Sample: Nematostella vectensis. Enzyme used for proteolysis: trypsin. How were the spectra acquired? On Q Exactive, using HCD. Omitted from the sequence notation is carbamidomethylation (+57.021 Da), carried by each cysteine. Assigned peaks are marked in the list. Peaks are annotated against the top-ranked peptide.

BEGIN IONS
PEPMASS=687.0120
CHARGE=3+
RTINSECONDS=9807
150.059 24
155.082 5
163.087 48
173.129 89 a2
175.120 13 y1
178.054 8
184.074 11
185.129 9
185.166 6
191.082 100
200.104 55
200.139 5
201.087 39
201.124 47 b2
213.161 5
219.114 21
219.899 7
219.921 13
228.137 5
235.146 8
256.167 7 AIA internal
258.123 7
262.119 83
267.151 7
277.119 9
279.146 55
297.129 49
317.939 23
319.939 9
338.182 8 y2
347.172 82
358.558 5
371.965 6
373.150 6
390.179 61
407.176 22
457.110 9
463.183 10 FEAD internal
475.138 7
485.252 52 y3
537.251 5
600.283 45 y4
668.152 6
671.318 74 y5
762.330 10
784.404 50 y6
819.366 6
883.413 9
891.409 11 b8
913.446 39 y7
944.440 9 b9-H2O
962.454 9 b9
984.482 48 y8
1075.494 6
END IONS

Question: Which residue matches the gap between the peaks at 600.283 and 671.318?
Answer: Gap of 71.035 observed, consistent with residue mass 71.037 for alanine (A).

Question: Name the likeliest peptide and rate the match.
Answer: TVFEADIDAIAELADFYR, 99%

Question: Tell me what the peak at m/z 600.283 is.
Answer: The peak at m/z 600.283 belongs to y4, i.e. the last 4 residues (DFYR), charge 1+.

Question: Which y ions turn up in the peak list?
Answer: y1, y2, y3, y4, y5, y6, y7 and y8.

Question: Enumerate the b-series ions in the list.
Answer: b2, b8 and b9.